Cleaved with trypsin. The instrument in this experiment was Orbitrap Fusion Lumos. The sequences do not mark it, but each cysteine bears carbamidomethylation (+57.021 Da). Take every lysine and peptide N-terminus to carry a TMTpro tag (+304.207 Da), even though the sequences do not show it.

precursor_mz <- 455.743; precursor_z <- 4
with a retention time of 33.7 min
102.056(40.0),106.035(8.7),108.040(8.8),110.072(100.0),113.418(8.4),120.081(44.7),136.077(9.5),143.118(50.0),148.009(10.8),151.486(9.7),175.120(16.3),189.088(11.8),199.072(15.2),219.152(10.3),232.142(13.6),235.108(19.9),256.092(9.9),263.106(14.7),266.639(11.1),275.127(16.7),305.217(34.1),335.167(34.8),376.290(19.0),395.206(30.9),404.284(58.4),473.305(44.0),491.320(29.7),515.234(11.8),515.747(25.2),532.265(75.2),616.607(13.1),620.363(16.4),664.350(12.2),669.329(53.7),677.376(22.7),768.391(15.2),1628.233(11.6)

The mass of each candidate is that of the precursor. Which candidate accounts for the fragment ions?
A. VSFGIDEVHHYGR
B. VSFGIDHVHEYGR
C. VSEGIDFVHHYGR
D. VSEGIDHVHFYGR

Choice C, VSEGIDFVHHYGR. Matched b and y ions by option: 10 for A, 5 for B, 13 for C and 8 for D.

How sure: almost certain
Annotated peaks: 102.06 immonium E | 110.07 immonium H | 120.08 immonium F | 136.08 immonium Y | 175.12 y1 | 232.14 y2 | 235.11 internal DF-28 | 263.11 internal DF | 266.64 y4(2+) | 275.13 internal HH | 305.22 cleaved tag | 335.17 y5(2+) | 376.29 a1 | 395.21 y3 | 404.28 b1 | 473.31 b2-18 | 491.32 b2 | 515.23 y4-17 | 515.75 y8(2+) | 532.27 y4 | 620.36 b3 | 669.33 y5 | 677.38 b4 | 768.39 y6